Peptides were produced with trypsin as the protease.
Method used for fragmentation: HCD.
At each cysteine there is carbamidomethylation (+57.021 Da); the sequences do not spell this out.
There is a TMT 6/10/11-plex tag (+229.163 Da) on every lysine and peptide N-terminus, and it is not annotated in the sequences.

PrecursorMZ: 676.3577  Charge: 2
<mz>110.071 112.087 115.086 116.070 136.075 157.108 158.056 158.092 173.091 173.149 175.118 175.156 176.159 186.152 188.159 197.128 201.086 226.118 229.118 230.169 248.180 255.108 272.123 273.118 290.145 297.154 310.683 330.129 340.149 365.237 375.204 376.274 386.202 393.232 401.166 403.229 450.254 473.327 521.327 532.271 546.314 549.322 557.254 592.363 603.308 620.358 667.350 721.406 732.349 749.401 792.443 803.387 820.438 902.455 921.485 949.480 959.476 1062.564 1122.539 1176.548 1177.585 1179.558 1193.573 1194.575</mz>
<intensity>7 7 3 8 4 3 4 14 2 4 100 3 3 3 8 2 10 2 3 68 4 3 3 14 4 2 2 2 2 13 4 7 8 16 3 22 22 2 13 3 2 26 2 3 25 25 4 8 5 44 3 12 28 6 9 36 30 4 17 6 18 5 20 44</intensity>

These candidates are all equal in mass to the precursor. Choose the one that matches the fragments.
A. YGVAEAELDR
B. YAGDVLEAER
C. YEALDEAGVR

Selected: A, YGVAEAELDR. A count of matched b and y ions gives 18 for A, 5 for B and 4 for C.

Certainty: very high
Fragment matches: [(175.118, "y1"), (230.169, "tag ion"), (749.401, "b5"), (949.480, "b7"), (959.476, "y9"), (820.438, "b6"), (549.322, "b3"), (603.308, "y5"), (620.358, "b4"), (403.229, "y3"), (450.254, "b2"), (1177.585, "b9"), (393.232, "b1"), (273.118, "y2-NH3"), (158.092, "y1-NH3"), (365.237, "a1"), (521.327, "a3"), (803.387, "y7"), (201.086, "internal AE"), (921.485, "a7"), (721.406, "a5"), (386.202, "y3-NH3"), (112.087, "immonium R-NH3"), (902.455, "y8"), (732.349, "y6"), (136.075, "immonium Y"), (1062.564, "b8"), (290.145, "y2"), (667.350, "p-H2O(2+)"), (792.443, "a6"), (229.118, "internal LD"), (272.123, "internal AEA"), (532.271, "y4"), (592.363, "a4"), (157.108, "y1-H2O"), (401.166, "internal AEAE"), (173.091, "internal AE-CO"), (330.129, "internal EAE")]